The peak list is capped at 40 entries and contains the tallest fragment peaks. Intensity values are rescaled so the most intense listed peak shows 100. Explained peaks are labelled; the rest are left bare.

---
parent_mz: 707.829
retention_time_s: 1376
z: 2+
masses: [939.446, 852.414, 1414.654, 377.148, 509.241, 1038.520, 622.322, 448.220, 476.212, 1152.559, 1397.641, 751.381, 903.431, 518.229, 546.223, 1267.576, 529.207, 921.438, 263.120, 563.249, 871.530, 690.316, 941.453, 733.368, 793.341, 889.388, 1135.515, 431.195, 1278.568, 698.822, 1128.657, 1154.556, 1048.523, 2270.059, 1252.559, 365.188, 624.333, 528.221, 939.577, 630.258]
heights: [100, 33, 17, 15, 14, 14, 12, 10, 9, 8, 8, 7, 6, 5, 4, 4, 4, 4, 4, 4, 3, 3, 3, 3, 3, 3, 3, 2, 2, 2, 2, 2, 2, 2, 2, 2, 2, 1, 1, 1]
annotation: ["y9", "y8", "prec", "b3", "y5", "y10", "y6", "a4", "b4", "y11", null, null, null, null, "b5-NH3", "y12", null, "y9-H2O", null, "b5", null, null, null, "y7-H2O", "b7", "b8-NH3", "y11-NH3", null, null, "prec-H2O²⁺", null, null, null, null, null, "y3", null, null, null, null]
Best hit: FDNVSTEIGSSMK
Certainty: near certain
PTMs: none | Calculated monoisotopic mass: 1413.6446 Da | Share of listed intensity explained: 80% | Precursor neutral mass: 1413.643 Da | Residues whose order the peaks leave open: T6-E7, G9-S10, S11-K13

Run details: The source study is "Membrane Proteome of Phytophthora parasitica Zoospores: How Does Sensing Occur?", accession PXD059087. Sample origin: Phytophthora nicotianae. Recorded for this sample: material: zoospore cell body membrane fraction; time: zoospore stage; medium: V8 liquid medium, then 2% water agar for 7 days, zoospores released in water; extract: membrane-enriched (Mem-PER), SDS-PAGE gel band in-gel tryptic digest. Cleaved with trypsin. The mass spectrometer used for acquisition was timsTOF Pro.